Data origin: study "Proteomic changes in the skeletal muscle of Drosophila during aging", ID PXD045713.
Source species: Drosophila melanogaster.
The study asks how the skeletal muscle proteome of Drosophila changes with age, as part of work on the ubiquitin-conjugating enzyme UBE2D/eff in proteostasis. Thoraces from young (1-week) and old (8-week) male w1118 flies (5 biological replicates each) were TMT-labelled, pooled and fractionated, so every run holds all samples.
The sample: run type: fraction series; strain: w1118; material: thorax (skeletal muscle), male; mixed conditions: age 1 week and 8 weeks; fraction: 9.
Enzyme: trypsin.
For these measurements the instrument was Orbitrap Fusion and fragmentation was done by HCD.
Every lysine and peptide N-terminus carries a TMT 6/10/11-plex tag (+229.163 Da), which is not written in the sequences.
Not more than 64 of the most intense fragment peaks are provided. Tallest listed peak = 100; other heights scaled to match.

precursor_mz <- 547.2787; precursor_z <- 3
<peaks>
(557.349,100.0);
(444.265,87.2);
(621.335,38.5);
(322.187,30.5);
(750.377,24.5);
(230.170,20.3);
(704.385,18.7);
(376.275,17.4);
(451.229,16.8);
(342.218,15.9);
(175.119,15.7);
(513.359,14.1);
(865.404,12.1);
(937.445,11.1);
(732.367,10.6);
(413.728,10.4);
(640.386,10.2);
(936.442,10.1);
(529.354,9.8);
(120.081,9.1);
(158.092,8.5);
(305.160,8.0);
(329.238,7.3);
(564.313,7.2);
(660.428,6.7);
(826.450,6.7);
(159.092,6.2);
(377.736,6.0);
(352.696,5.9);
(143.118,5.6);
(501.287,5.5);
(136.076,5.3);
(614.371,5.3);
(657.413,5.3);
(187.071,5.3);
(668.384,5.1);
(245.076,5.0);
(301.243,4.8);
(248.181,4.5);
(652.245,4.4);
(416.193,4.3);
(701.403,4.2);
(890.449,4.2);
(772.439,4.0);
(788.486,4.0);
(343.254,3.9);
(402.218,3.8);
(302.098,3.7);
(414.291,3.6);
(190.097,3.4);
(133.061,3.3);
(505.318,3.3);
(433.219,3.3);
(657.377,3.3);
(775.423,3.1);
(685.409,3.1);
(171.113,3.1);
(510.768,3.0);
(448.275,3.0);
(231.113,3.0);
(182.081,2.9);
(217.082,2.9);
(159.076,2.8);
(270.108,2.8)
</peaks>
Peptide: VDLM[+15.9949]ADEGIEFR - confident
Modified residues: oxidation on M4 | Molecular formula: C68[13C]4H115N16[15N]O24S | Theoretical neutral mass: 1638.8126 Da | Matched intensity: 74% | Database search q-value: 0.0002 | Order not shown by the fragments: none
Interpreted peaks:
y1	175.119
y2	322.187
y3	451.229
y4	564.313
y5	621.335
y6	750.377
y7	865.404
y8	936.442
b1	329.238
b2	444.265
b3	557.349
b4	704.385
b5	775.423
b6	890.449
y1-NH3	158.092
y2-NH3	305.160
y3-H2O	433.219
y6-H2O	732.367
b4-CH4SO	640.386
b6-CH4SO	826.450
a1	301.243
a3	529.354
int GI-CO	143.118
int AD-CO	159.076
int GI	171.113
int AD	187.071
int DE-CO	217.082
int DE	245.076
int DEG	302.098
imm. F	120.081
tag ion	230.170
y8 isotope	937.445